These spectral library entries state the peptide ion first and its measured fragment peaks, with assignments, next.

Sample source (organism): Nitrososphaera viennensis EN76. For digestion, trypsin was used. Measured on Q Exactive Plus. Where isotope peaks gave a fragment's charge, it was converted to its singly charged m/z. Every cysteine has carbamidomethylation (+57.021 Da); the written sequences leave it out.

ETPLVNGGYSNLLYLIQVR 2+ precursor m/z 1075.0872
175.119  12 <y_1>
183.149  24 <int PL-28>
199.180  4 <int LL-28>
211.144  34 <int PL>
213.087  5 <b_2-18>
223.057  2
227.175  5 <int LL>
231.098  5 <b_2>
274.187  4 <y_2>
282.218  2
292.128  3
310.140  22 <b_3-18>
310.212  19 <int PLV>
328.151  6 <b_3>
356.216  4
395.228  8
402.246  23 <y_3>
413.239  6 <a_4>
423.225  12 <b_4-18>
424.258  9 <int PLVN>
441.235  13 <b_4>
515.330  14 <y_4>
522.291  8 <b_5-18>
540.304  7 <b_5>
628.414  23 <y_5>
791.477  30 <y_6>
904.559  18 <y_7>
951.535  4 <y_17-17^2+>
1017.644  5 <y_8>
1131.680  8 <y_9>
1218.722  28 <y_10>
1381.800  8
1438.802  10 <y_12>
1495.825  53 <y_13>
1592.838  5 <y_14-17>
1609.872  100 <y_14>
1611.851  8
1708.936  30 <y_15>
1822.033  3 <y_16>
1919.064  19 <y_17>
Assignment confidence: 0.99